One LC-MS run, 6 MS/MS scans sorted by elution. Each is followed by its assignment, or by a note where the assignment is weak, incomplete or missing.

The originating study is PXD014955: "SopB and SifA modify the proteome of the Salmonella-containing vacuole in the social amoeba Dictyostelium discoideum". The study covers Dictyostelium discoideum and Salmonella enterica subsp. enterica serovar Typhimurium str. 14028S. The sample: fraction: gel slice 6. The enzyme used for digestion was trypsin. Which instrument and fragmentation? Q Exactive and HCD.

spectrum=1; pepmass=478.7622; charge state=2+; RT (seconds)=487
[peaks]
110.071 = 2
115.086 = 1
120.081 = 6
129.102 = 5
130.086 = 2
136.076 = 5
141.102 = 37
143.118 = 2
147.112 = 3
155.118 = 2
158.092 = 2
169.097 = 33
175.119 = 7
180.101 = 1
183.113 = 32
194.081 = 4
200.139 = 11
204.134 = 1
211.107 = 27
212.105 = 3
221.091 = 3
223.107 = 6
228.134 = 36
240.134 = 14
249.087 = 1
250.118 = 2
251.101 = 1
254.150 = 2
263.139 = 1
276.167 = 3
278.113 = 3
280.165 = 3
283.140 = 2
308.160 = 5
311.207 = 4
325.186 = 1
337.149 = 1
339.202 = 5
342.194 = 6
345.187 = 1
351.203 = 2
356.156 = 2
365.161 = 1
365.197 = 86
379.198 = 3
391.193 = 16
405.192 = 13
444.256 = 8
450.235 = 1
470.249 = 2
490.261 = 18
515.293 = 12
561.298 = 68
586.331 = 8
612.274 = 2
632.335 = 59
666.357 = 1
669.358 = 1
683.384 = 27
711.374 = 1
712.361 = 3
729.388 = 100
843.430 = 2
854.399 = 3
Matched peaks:
mz,ion
175.12,y1 +R
276.17,y2 +T
391.19,y3 +S(fo)
490.26,y4 +V
561.30,y5 +A
632.34,y6 +A
729.39,y7 +P
365.20,y7++
843.43,y8 +N
228.13,b2 +LN
325.19,b3 +P
158.09,y1-NH3
711.37,y7-H2O
712.36,y7-NH3
211.11,b2-NH3
308.16,b3-NH3
379.20,b4-NH3
450.24,b5-NH3
200.14,a2
470.25,parent-NH3++
141.10,PA-CO internal
169.10,PA internal
212.11,NP internal
240.13,PAA internal
283.14,NPA internal
339.20,PAAV internal
Peptide call: LNPAAVS(fo)TR
Confidence: 85%

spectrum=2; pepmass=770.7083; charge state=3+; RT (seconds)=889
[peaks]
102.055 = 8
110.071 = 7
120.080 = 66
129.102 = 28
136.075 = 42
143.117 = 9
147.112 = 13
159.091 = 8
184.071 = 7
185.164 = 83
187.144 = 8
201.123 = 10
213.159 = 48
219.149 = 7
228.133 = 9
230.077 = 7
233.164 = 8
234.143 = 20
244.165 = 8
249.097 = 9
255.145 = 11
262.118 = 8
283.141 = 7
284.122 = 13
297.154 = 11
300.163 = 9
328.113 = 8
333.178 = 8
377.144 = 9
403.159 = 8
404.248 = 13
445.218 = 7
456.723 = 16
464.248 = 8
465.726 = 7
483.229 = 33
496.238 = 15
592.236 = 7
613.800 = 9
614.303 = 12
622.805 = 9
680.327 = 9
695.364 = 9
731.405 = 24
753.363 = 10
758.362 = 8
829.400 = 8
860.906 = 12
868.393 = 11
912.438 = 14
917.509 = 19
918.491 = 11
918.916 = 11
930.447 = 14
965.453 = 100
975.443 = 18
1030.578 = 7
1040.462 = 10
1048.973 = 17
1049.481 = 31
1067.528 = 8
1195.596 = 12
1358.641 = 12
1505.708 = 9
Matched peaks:
mz,ion
147.11,y1 +K
234.14,y2 +S
404.25,y4 +GI
695.36,y6 +YQ
1067.53,y9 +EDK
1195.60,y10 +Q
1358.64,y11 +Y
1505.71,y12 +F
753.36,y12++
860.91,y14++ +SQ
975.44,y16++ +ND
1048.97,y17++ +F
213.16,b2 +VL
129.10,y1-H2O
1040.46,y17-NH3++
185.16,a2
377.14,FND internal
102.06,E immonium
120.08,F immonium
136.08,Y immonium
1049.48,y17++ isotope
Peptide call: VLFNDSQFYQEDKYQGISK as its M+1 isotope
Confidence: 99%

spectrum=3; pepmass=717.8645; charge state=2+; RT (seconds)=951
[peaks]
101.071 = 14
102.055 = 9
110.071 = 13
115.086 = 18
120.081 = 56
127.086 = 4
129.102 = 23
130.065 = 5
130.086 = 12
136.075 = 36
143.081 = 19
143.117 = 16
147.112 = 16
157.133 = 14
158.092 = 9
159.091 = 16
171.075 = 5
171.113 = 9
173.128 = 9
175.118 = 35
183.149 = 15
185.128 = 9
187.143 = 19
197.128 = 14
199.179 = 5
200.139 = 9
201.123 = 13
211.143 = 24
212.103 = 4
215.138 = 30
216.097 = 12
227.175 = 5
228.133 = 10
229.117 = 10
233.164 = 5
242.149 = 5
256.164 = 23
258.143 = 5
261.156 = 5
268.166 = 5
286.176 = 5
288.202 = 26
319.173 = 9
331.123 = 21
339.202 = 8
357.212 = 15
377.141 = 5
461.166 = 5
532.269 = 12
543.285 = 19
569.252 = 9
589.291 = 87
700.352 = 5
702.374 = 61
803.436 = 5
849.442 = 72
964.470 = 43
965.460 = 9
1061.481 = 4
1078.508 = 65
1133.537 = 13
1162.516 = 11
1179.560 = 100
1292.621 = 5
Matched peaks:
mz,ion
175.12,y1 +R
288.20,y2 +L
532.27,y4 +S(fo)E
589.29,y5 +G
702.37,y6 +I
849.44,y7 +F
964.47,y8 +D
1078.51,y9 +N
1179.56,y10 +T
143.08,b2 +AA
256.16,b3 +I
357.21,b4 +T
158.09,y1-NH3
1061.48,y9-NH3
339.20,b4-H2O
569.25,b6-NH3
115.09,a2
143.12,IG-CO internal
157.13,AI-CO internal
171.11,IG internal
185.13,AI internal
187.14,IT-CO internal
197.13,IT-H2O internal
215.14,IT internal
216.10,TN internal
233.16,FI-CO internal
261.16,FI internal
268.17,AIT-H2O internal
286.18,AIT internal
331.12,TND internal
377.14,NDF internal
102.06,E immonium
120.08,F immonium
Peptide call: AAITNDFIGS(fo)ELR
Confidence: 90%

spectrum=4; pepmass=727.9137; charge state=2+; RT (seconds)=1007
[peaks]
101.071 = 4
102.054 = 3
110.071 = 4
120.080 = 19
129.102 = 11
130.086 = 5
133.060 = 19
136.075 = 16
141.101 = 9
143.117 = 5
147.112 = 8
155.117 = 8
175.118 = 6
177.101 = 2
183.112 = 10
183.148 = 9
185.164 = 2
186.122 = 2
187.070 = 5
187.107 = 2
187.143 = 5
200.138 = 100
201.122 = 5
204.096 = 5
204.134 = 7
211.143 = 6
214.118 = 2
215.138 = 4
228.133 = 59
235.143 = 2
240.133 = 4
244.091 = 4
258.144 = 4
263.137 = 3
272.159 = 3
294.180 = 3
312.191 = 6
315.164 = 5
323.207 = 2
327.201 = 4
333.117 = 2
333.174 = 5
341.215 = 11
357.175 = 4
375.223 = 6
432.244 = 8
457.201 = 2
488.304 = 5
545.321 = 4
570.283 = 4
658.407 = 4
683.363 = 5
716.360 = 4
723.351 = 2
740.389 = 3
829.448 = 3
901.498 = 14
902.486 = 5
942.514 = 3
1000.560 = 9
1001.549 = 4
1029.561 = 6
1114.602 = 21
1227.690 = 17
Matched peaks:
mz,ion
147.11,y1 +K
333.17,y2 +E(cam)
432.24,y3 +V
545.32,y4 +I
658.41,y5 +L
901.50,y7 +NE
1000.56,y8 +V
1114.60,y9 +N
1227.69,y10 +I
228.13,b2 +NI
341.22,b3 +I
129.10,y1-H2O
130.09,y1-NH3
315.16,y2-H2O
323.21,b3-H2O
200.14,a2
186.12,NV-CO internal
214.12,NV internal
244.09,NE internal
327.20,INV internal
357.18,NEL internal
457.20,NVNE internal
102.05,E immonium
Peptide call: NIINVNELIVE(cam)K
Confidence: 70%

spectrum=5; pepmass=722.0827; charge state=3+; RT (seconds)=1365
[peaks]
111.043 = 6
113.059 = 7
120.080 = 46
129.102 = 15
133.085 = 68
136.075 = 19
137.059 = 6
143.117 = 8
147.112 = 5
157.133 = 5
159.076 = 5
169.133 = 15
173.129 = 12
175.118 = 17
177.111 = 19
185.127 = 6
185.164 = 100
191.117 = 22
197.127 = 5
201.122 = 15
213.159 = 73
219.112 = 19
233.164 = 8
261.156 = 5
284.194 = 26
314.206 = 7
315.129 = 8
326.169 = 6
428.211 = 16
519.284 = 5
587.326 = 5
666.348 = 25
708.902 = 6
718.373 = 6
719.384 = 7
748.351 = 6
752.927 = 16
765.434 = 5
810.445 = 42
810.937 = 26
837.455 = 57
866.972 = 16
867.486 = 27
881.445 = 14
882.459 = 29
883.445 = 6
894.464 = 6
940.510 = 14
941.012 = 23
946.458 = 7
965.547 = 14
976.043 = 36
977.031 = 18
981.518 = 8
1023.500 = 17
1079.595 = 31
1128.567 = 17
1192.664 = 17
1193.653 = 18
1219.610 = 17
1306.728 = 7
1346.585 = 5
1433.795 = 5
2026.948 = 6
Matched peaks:
mz,ion
175.12,y1 +R
837.46,y7
965.55,y8 +K
1079.60,y9 +N
1192.66,y10 +L
1433.80,y12 +QL
752.93,y13++ +A
810.45,y14++ +D
866.97,y15++ +L
940.51,y16++ +F
976.04,y17++ +A
213.16,b2 +VL
284.19,b3 +A
708.90,y12-NH3++
185.16,a2
157.13,LA-CO internal
159.08,TG internal
185.13,LA internal
191.12,AF-CO internal
219.11,AF internal
233.16,FL-CO internal
261.16,FL internal
315.13,DAQ internal
428.21,LDAQ internal
120.08,F immonium
941.01,y16++ isotope
Peptide call: VLAFLDAQLLNKPFLTGFR as its M+1 isotope
Confidence: 99%

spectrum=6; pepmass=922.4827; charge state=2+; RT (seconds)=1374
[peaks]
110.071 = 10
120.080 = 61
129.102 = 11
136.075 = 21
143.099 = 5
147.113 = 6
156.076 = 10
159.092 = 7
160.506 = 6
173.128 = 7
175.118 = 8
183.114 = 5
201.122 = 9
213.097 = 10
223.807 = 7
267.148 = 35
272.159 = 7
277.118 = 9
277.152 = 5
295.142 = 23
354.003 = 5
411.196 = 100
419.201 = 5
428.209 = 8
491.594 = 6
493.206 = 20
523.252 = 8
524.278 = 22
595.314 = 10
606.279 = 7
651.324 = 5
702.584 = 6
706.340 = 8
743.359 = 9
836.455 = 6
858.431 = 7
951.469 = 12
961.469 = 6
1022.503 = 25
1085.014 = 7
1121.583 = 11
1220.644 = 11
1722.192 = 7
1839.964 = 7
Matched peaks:
mz,ion
156.08,y1 +H
213.10,y2 +G
411.20,y4 +PT
524.28,y5 +L
595.31,y6 +A
836.46,y8 +LQ
951.47,y9 +D
1022.50,y10 +A
1220.64,y12 +VV
295.14,b2 +FF
1121.58,b10
706.34,y7-NH3
493.21,b4-H2O
606.28,b5-H2O
267.15,a2
173.13,SI-CO internal
201.12,SI internal
277.12,FE internal
428.21,ADLQ internal
110.07,H immonium
120.08,F immonium
Peptide call: FFESIVVADLQALPTGH
Confidence: 99%
Peptide ends: one end was not made by the enzyme